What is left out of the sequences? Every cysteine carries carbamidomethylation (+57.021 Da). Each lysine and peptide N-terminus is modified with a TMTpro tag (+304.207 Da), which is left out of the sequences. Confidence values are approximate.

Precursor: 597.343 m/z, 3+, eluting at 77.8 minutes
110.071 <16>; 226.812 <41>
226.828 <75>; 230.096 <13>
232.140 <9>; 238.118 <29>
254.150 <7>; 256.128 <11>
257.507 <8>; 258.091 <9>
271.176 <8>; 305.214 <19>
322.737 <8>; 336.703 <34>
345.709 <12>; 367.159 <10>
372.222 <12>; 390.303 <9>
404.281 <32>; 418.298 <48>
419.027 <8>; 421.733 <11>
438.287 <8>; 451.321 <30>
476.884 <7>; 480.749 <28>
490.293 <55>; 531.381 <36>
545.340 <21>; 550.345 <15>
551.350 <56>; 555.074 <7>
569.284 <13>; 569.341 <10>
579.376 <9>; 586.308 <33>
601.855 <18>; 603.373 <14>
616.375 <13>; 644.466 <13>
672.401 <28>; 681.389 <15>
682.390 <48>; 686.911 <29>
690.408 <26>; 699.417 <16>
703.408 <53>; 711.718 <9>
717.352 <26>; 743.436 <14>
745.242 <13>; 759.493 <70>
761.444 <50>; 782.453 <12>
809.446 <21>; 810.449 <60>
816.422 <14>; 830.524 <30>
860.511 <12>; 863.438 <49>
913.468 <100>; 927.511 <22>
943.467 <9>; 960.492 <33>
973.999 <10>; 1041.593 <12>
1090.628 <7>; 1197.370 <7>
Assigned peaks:
y2-NH3+	271.176
cleaved tag	305.214
a1+	390.303
b1+	418.298
y9++	480.749
b2+	531.381
y5+	545.340
y6+	616.375
b3+	644.466
y7+	703.408
b4+	759.493
b5+	830.524
y8+	863.438
y9-NH3+	943.467
y9+	960.492
Peptide: ILLDAPCSATGVIR (almost certain)
PTMs: only the fixed ones; Elemental formula: C72[13C]7H137N19[15N]2O23S; Calculated monoisotopic mass: 1789.0092 Da; Cleavages seen: 9 of 13; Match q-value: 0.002; Order taken from the database: T10-R14

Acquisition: Protein digestion was performed with trypsin. Instrument used: Orbitrap Fusion Lumos.